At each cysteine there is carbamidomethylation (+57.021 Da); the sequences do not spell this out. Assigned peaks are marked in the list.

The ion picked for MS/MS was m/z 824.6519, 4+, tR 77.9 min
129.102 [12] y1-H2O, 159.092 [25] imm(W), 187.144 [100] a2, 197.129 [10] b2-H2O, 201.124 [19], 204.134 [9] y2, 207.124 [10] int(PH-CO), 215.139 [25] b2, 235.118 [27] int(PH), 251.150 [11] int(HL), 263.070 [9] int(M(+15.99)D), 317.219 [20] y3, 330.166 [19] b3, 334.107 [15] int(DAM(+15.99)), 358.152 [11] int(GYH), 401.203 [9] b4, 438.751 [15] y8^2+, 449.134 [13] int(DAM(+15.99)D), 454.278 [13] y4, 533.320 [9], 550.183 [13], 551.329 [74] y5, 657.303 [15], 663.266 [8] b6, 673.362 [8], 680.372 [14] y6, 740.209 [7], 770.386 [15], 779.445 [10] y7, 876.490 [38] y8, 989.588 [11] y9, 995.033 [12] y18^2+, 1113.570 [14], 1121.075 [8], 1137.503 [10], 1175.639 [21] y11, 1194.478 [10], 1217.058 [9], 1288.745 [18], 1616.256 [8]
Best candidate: TIDAM(+15.99)DTWEDLTELGYHLADLPVEPHLGK
Probability: 0.99
Not ruled out: none
Elemental formula: C147H223N35O49S
Precursor error: +0.9 ppm
Matched intensity: 77%
Organism: Homo sapiens
Stretches of unproven order: T1-I2, M5-D6, T7-L11, T12-L18, A19-D20, G28-K29

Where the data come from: The sample material stems from Homo sapiens. Sample details: clinical group: histologically normal; time: fetal; material: ovary; extract: basic reversed-phase peptide fractionation; method: basic reversed-phase fractionation, LTQ Orbitrap Elite; fraction: 19. The proteins had been digested by trypsin. The technique used to fragment the peptides was HCD.